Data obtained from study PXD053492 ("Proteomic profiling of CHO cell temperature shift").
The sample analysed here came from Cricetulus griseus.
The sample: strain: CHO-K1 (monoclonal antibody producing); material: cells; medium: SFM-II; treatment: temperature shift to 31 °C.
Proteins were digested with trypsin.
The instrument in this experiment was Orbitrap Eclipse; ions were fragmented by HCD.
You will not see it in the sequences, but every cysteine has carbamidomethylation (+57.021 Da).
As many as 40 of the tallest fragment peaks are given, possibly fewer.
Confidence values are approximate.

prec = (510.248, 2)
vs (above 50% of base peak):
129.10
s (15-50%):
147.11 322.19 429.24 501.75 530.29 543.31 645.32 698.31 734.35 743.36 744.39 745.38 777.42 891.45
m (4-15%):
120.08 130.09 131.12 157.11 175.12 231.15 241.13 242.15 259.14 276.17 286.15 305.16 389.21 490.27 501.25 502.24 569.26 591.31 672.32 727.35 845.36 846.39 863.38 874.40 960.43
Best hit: REPGEEFR
Confidence: very high
Monoisotopic mass: 1018.4832 Da | Bonds covered: 5 of 7 | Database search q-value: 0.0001 | Observed mass: 1018.481 Da
Fragment matches:
322.19 y2
698.31 b6
734.35 y6
175.12 y1
157.11 y1-18
845.36 b7
569.26 b5
120.08 imm. F
863.38 y7
501.25 precursor-18^2
286.15 b2
305.16 y2-17